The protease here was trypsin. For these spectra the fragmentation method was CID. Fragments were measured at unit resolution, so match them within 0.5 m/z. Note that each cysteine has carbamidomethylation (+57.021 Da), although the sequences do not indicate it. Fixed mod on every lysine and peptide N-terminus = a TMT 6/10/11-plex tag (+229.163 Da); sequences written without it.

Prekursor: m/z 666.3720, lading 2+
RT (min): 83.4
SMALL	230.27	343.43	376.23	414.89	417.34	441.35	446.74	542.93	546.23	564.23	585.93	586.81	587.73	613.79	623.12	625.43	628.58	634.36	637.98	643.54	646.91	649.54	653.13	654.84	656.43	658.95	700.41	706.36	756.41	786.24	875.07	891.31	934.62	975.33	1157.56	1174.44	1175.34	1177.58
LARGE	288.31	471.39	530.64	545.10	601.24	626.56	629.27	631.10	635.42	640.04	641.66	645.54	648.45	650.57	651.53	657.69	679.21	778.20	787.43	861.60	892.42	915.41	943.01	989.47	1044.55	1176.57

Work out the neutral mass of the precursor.
1330.729 Da, calculated as (m/z − 1.00728) × 2.

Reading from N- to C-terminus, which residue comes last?
R, arginine.

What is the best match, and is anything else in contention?
ISDLQEELR
ID confidence: firm, 98%

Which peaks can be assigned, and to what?
288.31  y2
417.34  y3
787.43  y6
989.47  y8
915.41  b6
1044.55  b7
1157.56  b8
657.69  prec-H2O²⁺

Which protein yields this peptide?
Family with sequence similarity 184, member A (Fam184a, E9PW83), residues 872 to 880.

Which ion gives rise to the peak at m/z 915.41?
At m/z 915.41: b6, corresponding to the first 6 residues (ISDLQE), charge 1+.

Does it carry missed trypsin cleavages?
No missed cleavages.

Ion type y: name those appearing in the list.
y2, y3, y6 and y8.